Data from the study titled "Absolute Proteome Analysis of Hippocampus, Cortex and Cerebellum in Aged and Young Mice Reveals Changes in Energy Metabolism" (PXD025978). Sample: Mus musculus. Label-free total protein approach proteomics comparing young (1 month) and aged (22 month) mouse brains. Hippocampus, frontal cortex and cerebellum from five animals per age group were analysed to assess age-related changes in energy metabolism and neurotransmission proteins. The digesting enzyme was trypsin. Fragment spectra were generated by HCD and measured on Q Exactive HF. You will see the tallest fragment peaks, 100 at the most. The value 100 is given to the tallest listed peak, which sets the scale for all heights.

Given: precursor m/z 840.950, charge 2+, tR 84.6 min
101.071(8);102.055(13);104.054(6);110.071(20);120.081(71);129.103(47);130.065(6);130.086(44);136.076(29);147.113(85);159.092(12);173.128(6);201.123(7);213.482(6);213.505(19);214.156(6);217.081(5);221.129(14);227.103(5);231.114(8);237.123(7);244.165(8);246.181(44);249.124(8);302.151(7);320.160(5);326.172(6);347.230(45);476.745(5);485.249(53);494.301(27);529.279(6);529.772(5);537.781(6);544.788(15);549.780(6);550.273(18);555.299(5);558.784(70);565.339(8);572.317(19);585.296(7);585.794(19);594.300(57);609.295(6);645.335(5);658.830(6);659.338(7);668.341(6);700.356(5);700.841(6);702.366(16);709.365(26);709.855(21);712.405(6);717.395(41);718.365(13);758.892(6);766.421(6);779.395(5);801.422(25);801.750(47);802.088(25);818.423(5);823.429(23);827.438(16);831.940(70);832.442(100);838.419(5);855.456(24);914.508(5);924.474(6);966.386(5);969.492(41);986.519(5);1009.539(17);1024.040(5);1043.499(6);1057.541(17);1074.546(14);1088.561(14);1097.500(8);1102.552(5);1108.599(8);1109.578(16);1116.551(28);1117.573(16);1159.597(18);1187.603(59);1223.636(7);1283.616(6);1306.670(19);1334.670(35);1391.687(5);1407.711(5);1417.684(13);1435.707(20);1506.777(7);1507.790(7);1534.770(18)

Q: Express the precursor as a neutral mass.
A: Taking the proton mass 1.00728 off the m/z and then multiplying by 2 gives 1679.885 Da.

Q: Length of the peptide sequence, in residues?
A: 14 residues long.

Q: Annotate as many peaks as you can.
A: y1 +K = 147.113 | y2 +V = 246.181 | y3 +T = 347.230 | y4 +F = 494.301 | y5 +A = 565.339 | y6 +F = 712.405 | y9 +PWN = 1109.578 | y9++ = 555.299 | b5 = 572.317 | b7 +PW = 855.456 | b8 +N = 969.492 | b8++ = 485.249 | b9 +F = 1116.551 | b9++ = 558.784 | b10 +A = 1187.603 | b10++ = 594.300 | b11 +F = 1334.670 | b12 +T = 1435.707 | b12++ = 718.365 | b13 +V = 1534.770 | y1-H2O = 129.103 | y1-NH3 = 130.086 | b7-NH3 = 838.419 | b9-H2O++ = 549.780 | b9-NH3++ = 550.273 | b10-H2O++ = 585.296 | b10-NH3++ = 585.794 | b11-H2O++ = 658.830 | b12-H2O = 1417.684 | b12-H2O++ = 709.365 | b12-NH3++ = 709.855 | b13-H2O++ = 758.892 | a1 = 101.071 | a2 = 214.156 | a9 = 1088.561 | a10 = 1159.597 | a11 = 1306.670 | a12 = 1407.711 | precursor-H2O++ = 831.940 | precursor-NH3++ = 832.442 | int TV-CO = 173.128 | int TV = 201.123 | int FT-CO = 221.129 | int FT-H2O = 231.114 | int FT = 249.124 | int AFT-H2O = 302.151 | int AFT = 320.160 | imm(F) = 120.081 | imm(W) = 159.092

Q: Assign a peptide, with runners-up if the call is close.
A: QIRSSPWNFAFTVK
P(correct): 99%
Not ruled out: none

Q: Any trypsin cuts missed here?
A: 1 (after R3).

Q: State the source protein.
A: Band 4.1-like protein 1 (Epb41l1, Q9Z2H5), residues 161 to 174.